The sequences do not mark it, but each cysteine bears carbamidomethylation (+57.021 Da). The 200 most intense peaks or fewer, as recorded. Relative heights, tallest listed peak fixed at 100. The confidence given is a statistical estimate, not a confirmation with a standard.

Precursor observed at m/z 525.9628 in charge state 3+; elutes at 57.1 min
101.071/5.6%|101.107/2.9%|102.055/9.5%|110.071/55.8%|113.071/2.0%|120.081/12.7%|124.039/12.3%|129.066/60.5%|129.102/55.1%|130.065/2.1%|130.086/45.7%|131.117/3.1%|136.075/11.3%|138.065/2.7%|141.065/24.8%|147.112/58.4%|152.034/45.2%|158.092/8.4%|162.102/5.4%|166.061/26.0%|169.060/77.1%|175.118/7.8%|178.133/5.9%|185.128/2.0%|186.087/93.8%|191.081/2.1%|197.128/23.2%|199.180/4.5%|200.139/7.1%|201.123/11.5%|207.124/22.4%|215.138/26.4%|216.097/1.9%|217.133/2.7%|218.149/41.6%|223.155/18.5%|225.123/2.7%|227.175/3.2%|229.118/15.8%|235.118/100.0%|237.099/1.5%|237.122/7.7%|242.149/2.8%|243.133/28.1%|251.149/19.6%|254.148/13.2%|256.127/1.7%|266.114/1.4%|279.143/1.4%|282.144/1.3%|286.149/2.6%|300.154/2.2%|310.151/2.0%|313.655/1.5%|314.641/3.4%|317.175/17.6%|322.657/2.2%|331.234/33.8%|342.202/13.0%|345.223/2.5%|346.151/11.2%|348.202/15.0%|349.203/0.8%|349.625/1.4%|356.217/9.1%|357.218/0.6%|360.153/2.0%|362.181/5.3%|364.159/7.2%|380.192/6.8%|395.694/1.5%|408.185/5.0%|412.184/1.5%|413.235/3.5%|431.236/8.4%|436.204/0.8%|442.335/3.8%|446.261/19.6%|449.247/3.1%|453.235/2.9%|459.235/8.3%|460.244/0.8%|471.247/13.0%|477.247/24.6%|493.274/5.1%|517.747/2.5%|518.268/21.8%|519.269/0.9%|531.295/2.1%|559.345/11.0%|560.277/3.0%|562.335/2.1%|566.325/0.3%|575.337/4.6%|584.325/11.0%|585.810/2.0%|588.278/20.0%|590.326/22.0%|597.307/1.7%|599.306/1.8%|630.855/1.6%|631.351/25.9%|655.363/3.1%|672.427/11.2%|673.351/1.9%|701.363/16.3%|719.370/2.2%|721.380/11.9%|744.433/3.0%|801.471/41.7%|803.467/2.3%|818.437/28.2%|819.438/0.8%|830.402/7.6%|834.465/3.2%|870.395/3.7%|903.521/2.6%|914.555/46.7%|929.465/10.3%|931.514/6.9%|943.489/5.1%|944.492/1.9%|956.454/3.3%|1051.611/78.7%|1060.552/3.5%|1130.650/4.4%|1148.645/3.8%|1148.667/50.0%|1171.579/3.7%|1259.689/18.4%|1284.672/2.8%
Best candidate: GQIEPHIEIIDLAK
Posterior probability: 0.99
Also possible: nothing close
Calculated monoisotopic mass: 1574.8668 Da
Mass error: -0.2 ppm
Intensity explained: 67%
From protein: Peptidase T (HMPREF9195_00208, A0AA87NU30)
Position in protein: 320-333
Assigned peaks: 147.112: y1, 218.149: y2, 331.234: y3, 446.261: y4, 559.345: y5, 672.427: y6, 801.471: y7, 914.555: y8, 1051.611: y9, 1148.667: y10, 186.087: b2, 129.102: y1-H2O, 130.086: y1-NH3, 200.139: y2-H2O, 201.123: y2-NH3, 1130.650: y10-H2O, 566.325: y10-NH3(2+), 1259.689: y11-H2O, 169.060: b2-NH3, 282.144: b3-NH3, 322.657: b6-H2O(2+), 158.092: a2, 185.128: LA internal, 199.180: II-CO internal, 207.124: PH-CO internal, 215.138: IE-CO internal, 223.155: HI-CO internal, 225.123: IE-H2O internal, 227.175: II internal, 229.118: ID internal, 235.118: PH internal, 242.149: QI internal, 243.133: IE internal, 251.149: HI internal, 300.154: DLA internal, 342.202: IID internal, 346.151: EPH-H2O internal, 348.202: PHI internal, 356.217: IEI internal, 362.181: HIE-H2O internal, 364.159: EPH internal, 380.192: HIE internal, 471.247: EIID internal, 477.247: IEPH internal, 493.274: HIEI internal, 590.326: PHIEI internal, 101.071: Q immonium, 101.107: K immonium, 102.055: E immonium, 110.071: H immonium, 349.203: PHI internal+i, 357.218: IEI internal+i

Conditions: The sample: material: cell pellet. Proteins were subjected to digestion with trypsin. MS used: Q Exactive.